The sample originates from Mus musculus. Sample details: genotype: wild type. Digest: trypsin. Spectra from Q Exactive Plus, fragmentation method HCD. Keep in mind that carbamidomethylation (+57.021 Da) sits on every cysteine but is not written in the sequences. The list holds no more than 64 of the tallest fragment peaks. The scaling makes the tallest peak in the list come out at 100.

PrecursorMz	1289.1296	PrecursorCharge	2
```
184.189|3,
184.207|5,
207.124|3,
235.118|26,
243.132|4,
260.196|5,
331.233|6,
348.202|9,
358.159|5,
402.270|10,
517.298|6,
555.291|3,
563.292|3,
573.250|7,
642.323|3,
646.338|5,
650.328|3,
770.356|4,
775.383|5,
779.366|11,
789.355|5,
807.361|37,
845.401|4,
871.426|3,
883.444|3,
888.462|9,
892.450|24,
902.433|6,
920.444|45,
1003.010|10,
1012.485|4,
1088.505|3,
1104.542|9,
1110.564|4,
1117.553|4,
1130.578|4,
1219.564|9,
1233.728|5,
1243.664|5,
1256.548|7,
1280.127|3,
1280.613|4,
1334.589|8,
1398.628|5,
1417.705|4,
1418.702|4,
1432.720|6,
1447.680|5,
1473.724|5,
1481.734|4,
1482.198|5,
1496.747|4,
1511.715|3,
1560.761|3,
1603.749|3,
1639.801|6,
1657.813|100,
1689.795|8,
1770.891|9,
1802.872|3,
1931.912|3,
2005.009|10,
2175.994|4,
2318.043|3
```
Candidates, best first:
1. IEDSQPHIPLIDDTDLEEDAALK: 99%
Intensity explained: 84%
Measured neutral mass: 2576.245 Da
Stretches of unproven order: I1-E2, S4-Q5, P6-H7, T14-D15, L22-K23
Ion assignments:
```
184.189|3 none,
184.207|5 none,
207.124|3 int. PH-CO,
235.118|26 int. PH,
243.132|4 b2,
260.196|5 y2,
331.233|6 y3,
348.202|9 int. PHI,
358.159|5 b3,
402.270|10 y4,
517.298|6 y5,
555.291|3 none,
563.292|3 none,
573.250|7 b5,
642.323|3 none,
646.338|5 y6,
650.328|3 none,
770.356|4 none,
775.383|5 y7,
779.366|11 b14-NH3 2+,
789.355|5 b7-H2O,
807.361|37 b7,
845.401|4 b15 2+,
871.426|3 y8-NH3,
883.444|3 none,
888.462|9 y8,
892.450|24 a8,
902.433|6 b8-H2O,
920.444|45 b8,
1003.010|10 y18 2+,
1012.485|4 none,
1088.505|3 b19 2+,
1104.542|9 y10,
1110.564|4 y20 2+,
1117.553|4 none,
1130.578|4 b10,
1219.564|9 y11,
1233.728|5 none,
1243.664|5 b11,
1256.548|7 none,
1280.127|3 precursor-H2O 2+,
1280.613|4 precursor-NH3 2+,
1334.589|8 y12,
1398.628|5 none,
1417.705|4 none,
1418.702|4 none,
1432.720|6 none,
1447.680|5 y13,
1473.724|5 b13,
1481.734|4 none,
1482.198|5 none,
1496.747|4 none,
1511.715|3 none,
1560.761|3 y14,
1603.749|3 none,
1639.801|6 y15-H2O,
1657.813|100 y15,
1689.795|8 b15,
1770.891|9 y16,
1802.872|3 b16,
1931.912|3 b17,
2005.009|10 y18,
2175.994|4 b19,
2318.043|3 b21
```